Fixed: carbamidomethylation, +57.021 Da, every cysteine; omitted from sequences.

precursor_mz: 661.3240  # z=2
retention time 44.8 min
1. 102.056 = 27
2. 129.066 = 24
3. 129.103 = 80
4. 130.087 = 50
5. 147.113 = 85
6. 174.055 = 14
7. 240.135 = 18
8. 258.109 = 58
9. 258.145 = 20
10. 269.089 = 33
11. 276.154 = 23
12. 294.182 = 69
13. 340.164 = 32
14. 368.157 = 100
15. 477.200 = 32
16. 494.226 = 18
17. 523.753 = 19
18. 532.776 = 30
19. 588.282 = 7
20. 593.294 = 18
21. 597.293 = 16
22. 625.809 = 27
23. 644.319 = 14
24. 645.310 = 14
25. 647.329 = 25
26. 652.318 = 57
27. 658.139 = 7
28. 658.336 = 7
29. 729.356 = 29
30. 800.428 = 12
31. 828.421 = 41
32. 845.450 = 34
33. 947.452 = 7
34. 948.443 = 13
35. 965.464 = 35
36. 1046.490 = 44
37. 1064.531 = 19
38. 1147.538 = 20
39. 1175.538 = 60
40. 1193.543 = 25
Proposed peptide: AGEVSREVW[+31.9898]EK 0.90
Formula: C56H88N16O21; Share of listed intensity explained: 69%; Bond coverage: 8 of 10; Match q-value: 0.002; From protein: Long-chain specific acyl-CoA dehydrogenase, mitochondrial (Acadl, P51174); Position in protein: 82-92; Protein's organism: Mus musculus; Neutral mass: 1320.633 Da; Residues whose order the peaks leave open: S5-E7
Fragment annotation: 102.06 [imm. E], 129.07 [b2], 129.10 [y1-H2O], 130.09 [y1-NH3], 147.11 [y1], 258.11 [b3], 258.15 [y2-H2O], 276.15 [y2], 477.20 [y3-NH3], 494.23 [y3], 523.75 [b9^2], 532.78 [y8^2], 588.28 [y9-H2O^2], 593.29 [y4], 597.29 [y9^2], 625.81 [y10^2], 652.32 [precursor-H2O^2], 729.36 [b7], 800.43 [a8], 828.42 [b8], 947.45 [y7-H2O], 948.44 [y7-NH3], 965.46 [y7], 1046.49 [b9], 1064.53 [y8], 1147.54 [a10], 1175.54 [b10]

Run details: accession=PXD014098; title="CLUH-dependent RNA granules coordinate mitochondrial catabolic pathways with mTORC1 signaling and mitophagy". Sample source (organism): Mus musculus. Recorded for this sample: material: primary hepatocytes; genotype: liver-specific Cluh knockout. Proteins were digested with trypsin. Note that the data were acquired on Q Exactive with HCD fragmentation.